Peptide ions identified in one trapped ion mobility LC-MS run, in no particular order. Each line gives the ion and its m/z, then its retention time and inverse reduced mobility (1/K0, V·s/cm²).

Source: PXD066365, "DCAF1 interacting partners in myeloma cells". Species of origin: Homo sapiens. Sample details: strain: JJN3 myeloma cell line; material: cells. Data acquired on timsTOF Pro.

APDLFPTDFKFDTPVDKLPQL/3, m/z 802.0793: 108.4 min, 1/K0 0.948
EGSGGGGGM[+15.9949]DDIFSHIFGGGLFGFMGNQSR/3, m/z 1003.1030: 113.6 min, 1/K0 1.016
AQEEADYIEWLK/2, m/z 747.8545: 90.7 min, 1/K0 0.986
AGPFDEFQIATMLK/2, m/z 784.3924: 105.3 min, 1/K0 1.037
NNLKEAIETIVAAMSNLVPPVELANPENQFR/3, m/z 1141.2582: 118.9 min, 1/K0 1.103
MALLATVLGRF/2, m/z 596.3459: 108.4 min, 1/K0 0.921
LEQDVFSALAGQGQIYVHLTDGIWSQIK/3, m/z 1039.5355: 114.2 min, 1/K0 1.104
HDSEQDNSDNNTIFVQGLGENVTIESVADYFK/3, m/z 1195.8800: 109.5 min, 1/K0 1.111
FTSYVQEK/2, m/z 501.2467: 39.4 min, 1/K0 0.815
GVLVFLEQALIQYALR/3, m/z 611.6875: 118.9 min, 1/K0 0.887
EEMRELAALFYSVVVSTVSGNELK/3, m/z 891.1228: 118.8 min, 1/K0 1.123
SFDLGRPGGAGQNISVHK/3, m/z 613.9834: 52.5 min, 1/K0 0.886
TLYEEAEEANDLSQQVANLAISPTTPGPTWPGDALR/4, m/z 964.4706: 111.6 min, 1/K0 1.076